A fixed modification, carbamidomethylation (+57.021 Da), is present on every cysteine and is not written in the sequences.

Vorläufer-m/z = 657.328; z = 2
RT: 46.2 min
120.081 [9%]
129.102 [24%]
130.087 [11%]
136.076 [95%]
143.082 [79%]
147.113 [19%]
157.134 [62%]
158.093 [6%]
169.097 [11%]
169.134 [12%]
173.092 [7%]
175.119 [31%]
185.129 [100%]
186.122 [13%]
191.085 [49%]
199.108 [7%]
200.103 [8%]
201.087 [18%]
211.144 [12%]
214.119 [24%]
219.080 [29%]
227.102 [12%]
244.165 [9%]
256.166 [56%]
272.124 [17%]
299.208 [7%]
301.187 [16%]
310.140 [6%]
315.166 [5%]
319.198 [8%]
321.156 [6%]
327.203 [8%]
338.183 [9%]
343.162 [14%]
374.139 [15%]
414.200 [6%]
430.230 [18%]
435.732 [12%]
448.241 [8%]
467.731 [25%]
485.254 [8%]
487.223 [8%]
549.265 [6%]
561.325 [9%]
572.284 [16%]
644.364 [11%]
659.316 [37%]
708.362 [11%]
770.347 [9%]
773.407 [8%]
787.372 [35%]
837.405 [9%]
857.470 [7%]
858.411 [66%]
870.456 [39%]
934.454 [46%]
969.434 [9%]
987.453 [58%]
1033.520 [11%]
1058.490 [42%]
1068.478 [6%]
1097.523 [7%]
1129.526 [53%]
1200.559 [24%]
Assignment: IAAAEAQSSFYR (prob. 0.99)
Modifications: none
Molecular formula: C58H88N16O19
Calculated mass: 1312.6412 Da
Explained intensity: 64%
Measured neutral mass: 1312.641 Da
Residues the ladder does not order: none
Peaks accounted for:
y1: 175.119
y2: 338.183
y3: 485.254
y4: 572.284
y5: 659.316
y6: 787.372
y7: 858.411
y8: 987.453
y9: 1058.490
y10: 1129.526
y11: 1200.559
b2: 185.129
b3: 256.166
b4: 327.203
y1-NH3: 158.093
y2-NH3: 321.156
y6-NH3: 770.347
y8-H2O: 969.434
a2: 157.134
a4: 299.208
internal AA: 143.082
internal AE-CO: 173.092
internal AQ: 200.103
internal AE: 201.087
internal AAA: 214.119
internal AAE: 272.124
internal AAAE: 343.162
immonium F: 120.081
immonium Y: 136.076

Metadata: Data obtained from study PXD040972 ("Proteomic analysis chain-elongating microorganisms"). Sample conditions: organism: Clostridium kluyveri-dominated enrichment culture; material: cell pellet; medium: mineral medium. Enzyme used for proteolysis: trypsin. Instrument used: Q Exactive. Fragmentation used: HCD.